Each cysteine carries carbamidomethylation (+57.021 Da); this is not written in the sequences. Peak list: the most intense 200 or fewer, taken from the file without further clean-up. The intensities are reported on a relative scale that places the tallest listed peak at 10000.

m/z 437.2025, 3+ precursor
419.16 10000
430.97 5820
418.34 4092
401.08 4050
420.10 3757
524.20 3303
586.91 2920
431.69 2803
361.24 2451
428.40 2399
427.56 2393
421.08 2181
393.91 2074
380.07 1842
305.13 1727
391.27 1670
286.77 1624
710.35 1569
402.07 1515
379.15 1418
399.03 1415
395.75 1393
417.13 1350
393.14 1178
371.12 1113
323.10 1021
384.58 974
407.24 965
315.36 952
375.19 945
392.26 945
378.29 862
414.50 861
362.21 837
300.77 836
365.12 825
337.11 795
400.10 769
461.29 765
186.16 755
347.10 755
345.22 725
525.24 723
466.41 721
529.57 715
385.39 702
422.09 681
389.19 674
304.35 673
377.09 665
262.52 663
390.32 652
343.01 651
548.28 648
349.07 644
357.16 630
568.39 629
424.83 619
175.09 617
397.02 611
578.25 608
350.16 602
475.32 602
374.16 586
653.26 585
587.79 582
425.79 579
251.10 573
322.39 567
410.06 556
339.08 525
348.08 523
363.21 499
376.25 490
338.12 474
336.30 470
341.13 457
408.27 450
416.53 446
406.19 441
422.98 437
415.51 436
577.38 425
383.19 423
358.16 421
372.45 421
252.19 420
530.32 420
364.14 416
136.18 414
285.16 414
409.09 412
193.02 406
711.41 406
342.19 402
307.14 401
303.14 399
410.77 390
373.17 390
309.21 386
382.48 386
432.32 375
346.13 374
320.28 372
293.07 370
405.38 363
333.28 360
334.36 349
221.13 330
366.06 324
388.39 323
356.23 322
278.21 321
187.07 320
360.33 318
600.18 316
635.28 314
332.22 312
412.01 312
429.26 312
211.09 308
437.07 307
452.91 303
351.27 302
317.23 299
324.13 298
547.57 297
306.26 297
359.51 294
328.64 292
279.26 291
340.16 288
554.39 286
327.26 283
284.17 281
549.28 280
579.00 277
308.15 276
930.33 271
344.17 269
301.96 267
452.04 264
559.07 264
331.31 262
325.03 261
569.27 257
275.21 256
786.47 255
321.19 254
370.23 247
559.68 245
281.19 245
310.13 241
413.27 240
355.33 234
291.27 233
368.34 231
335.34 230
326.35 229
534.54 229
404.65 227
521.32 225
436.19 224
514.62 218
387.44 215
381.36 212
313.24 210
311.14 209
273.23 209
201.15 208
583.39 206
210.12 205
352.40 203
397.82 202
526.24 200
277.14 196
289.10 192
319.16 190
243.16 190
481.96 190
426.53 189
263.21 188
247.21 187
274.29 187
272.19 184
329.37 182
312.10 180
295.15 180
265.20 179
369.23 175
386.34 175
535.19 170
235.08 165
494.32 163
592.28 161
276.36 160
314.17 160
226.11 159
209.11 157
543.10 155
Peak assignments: 175.09 = y1; 300.77 = b5 2+; 361.24 = y3; 380.07 = b3; 393.91 = b7 2+; 419.16 = b4-H2O; 420.10 = b4-H2O isotope; 428.40 = y7-H2O 2+; 524.20 = y4; 525.24 = y4 isotope; 586.91 = y10 2+; 653.26 = y5; 710.35 = y6; 711.41 = y6 isotope
Peptide: HNKGYGEYGER
Confidence: confident
Molecular formula: C56H80N18O19
Intensity explained: 25%
Backbone bonds with an ion: 7 of 10
Species: Borreliella burgdorferi

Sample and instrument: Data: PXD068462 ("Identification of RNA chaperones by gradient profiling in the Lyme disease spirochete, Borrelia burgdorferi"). Organism: Borreliella burgdorferi. Cell lysate separated on 10-40% glycerol gradient into 20 fractions; filter-aided SDS/urea digestion with trypsin, C18 desalting; nanoAcquity BEH C18 nanoLC, LTQ Orbitrap Velos, top-10 data-dependent CID, label-free. Digest: trypsin. Spectra from LTQ Orbitrap Velos, fragmentation method CID. Low-resolution MS/MS; allow 0.5 m/z on fragment masses.